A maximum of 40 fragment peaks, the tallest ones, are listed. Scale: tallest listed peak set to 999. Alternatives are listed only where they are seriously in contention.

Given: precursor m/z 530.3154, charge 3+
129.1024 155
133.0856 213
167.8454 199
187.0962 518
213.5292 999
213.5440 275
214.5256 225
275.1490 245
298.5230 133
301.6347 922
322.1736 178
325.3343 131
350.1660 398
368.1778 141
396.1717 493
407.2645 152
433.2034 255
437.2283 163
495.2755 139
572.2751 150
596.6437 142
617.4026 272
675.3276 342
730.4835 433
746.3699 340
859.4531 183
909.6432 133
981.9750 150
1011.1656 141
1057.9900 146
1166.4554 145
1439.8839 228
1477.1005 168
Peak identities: 433.2034 -> y4+, 675.3276 -> y6+, 746.3699 -> y7+, 859.4531 -> y8+, 617.4026 -> b6+, 730.4835 -> b7+, 129.1024 -> y1-H2O+, 407.2645 -> int. LPPV
Possible peptides:
#1 IPLPPVILAELGNDK (0.90)
Modified residues: none
Calculated monoisotopic mass: 1587.9236 Da
Bond coverage: 5 of 14
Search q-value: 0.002

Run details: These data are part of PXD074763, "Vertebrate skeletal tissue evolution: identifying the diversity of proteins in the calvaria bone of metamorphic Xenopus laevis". Sample species: Xenopus laevis. The study characterises the protein composition of calvaria (frontoparietal) bone from metamorphic Xenopus laevis tadpoles, to compare variation between sister proteins produced by gene duplication. Bone matrix proteins were extracted sequentially with guanidine (E1) and then EDTA (E2) and analysed by shotgun proteomics. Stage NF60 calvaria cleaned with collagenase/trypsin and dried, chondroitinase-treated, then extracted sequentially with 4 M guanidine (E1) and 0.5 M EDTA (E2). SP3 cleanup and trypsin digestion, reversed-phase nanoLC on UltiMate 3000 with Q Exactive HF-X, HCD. Sample details: material: calvaria bone (frontoparietal); time: stage NF60 (metamorphic tadpole). Proteins were digested with trypsin. Acquisition instrument: Q Exactive HF-X. Peaks come from MaxQuant's processed lists, in which most multiply charged fragments are given as 1+.